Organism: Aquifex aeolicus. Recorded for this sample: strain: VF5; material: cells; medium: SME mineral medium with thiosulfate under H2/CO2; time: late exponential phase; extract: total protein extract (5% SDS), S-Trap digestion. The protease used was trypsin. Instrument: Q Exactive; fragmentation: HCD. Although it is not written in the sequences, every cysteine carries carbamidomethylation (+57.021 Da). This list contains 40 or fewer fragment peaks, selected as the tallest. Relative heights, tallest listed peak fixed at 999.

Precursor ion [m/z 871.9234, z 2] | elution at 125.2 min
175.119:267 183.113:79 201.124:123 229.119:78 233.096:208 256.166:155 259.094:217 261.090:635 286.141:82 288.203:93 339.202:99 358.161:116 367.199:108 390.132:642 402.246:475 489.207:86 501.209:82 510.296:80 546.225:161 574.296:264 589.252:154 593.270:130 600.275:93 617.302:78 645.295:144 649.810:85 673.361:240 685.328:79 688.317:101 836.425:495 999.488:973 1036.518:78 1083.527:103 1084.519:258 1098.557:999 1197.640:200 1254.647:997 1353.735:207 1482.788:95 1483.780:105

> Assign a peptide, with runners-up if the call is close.
MEEVGVVYYVGDGVAR
Probability correct: 99%

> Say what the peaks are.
[(175.119, "y1"), (402.246, "y4"), (574.296, "y6"), (673.361, "y7"), (836.425, "y8"), (999.488, "y9"), (1098.557, "y10"), (1254.647, "y12"), (261.090, "b2"), (390.132, "b3"), (489.207, "b4"), (546.225, "b5"), (645.295, "b6"), (233.096, "a2"), (201.124, "int(EV-CO)"), (229.119, "int(EV)"), (256.166, "int(VGV)"), (259.094, "int(EE)"), (286.141, "int(EVG)"), (358.161, "int(EEV)")]

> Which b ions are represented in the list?
b2, b3, b4, b5 and b6.

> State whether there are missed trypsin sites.
The peptide contains none.

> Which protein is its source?
ATP synthase subunit alpha (atpA, O66907), residues 26 to 41.